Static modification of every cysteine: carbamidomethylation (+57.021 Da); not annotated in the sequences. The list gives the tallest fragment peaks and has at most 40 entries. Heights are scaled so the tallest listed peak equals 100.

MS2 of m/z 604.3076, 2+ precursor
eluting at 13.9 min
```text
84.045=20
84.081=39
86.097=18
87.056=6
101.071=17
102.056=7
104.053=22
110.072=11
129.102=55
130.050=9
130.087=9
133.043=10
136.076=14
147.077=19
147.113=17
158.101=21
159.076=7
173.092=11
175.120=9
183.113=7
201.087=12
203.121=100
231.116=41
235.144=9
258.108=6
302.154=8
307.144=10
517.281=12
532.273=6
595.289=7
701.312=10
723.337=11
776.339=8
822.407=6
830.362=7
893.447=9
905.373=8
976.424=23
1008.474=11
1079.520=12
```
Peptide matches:
1. KADAVQEQYR: 0.90
PTMs: none; Elemental formula: C51H82N16O18; Calculated monoisotopic mass: 1206.5993 Da; Error: +1.1 ppm; Bonds covered: 7 of 9; From protein: Maebl (GL50803_0017391, A8BLZ2); Neutral mass: 1206.601 Da; Residues whose order the peaks leave open: E7-Y9
Ions assigned:
```text
84.045=20 imm E-H2O
84.081=39 imm K-NH3
86.097=18 ?
87.056=6 ?
101.071=17 imm Q
102.056=7 imm E
104.053=22 ?
110.072=11 ?
129.102=55 ?
130.050=9 ?
130.087=9 ?
133.043=10 ?
136.076=14 imm Y
147.077=19 ?
147.113=17 ?
158.101=21 ?
159.076=7 ?
173.092=11 ?
175.120=9 y1
183.113=7 b2-NH3
201.087=12 ?
203.121=100 ?
231.116=41 ?
235.144=9 ?
258.108=6 ?
302.154=8 ?
307.144=10 ?
517.281=12 ?
532.273=6 ?
595.289=7 y4
701.312=10 ?
723.337=11 y5
776.339=8 ?
822.407=6 y6
830.362=7 ?
893.447=9 y7
905.373=8 ?
976.424=23 ?
1008.474=11 y8
1079.520=12 y9
```

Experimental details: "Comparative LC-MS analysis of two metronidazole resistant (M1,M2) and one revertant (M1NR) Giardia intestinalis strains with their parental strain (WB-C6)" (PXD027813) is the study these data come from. Species of origin: Giardia lamblia ATCC 50803. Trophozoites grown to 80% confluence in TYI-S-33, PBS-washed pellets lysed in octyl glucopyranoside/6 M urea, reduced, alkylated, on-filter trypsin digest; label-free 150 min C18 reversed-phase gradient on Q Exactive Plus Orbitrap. The peptides come from proteins digested with trypsin. Which instrument and fragmentation? Q Exactive Plus and HCD.